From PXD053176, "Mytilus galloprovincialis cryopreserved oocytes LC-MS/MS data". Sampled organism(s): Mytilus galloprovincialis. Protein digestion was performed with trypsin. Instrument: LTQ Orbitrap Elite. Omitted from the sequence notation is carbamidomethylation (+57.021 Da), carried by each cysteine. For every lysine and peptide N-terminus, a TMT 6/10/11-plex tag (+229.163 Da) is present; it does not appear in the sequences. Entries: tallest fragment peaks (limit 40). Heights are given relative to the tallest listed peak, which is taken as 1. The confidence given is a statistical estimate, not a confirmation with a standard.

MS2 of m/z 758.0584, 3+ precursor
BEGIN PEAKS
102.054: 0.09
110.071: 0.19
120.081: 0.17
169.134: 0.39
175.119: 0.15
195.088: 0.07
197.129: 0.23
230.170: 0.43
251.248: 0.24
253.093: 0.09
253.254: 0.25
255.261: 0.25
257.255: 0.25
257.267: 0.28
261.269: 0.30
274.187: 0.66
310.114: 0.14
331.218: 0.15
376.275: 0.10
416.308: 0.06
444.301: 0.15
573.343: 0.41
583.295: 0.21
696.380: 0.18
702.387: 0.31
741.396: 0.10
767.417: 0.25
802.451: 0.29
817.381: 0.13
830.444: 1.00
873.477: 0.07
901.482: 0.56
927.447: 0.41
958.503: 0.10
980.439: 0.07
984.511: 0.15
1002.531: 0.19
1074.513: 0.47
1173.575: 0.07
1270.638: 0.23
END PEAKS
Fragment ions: 102.054 Imm-E, 110.071 Imm-H, 120.081 Imm-F, 169.134 PV-CO internal, 175.119 y1+, 195.088 GH internal, 197.129 PV internal, 230.170 cleaved tag, 253.093 HD internal, 274.187 y2+, 310.114 GHD internal, 331.218 b1+, 416.308 a2+, 444.301 b2+, 573.343 b3+, 583.295 y5+, 696.380 y6+, 702.387 b4+, 741.396 b5-H2O+, 767.417 y7+, 802.451 a6+, 830.444 b6+, 901.482 b7+, 927.447 y8+, 984.511 b8-H2O+, 1002.531 b8+, 1074.513 y9+, 1173.575 y10+, 1270.638 y11+
Candidate sequences: {"TLEEGAATPVFCAIGHDVR": "high"}
Molecular formula: C96[13C]4H159N26[15N]O31S; Theoretical neutral mass: 2271.1521 Da; Error: +0.6 ppm; Intensity explained: 79%; Cleavages seen: 15 of 18; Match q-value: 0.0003; Protein match: Retinol dehydrogenase 13 (MGAL_10B057752, A0A8B6GH15); Protein positions: 266-284; Protein's organism: Mytilus galloprovincialis; Precursor neutral mass: 2271.153 Da; Stretches of unproven order: G5-A6, G15-D17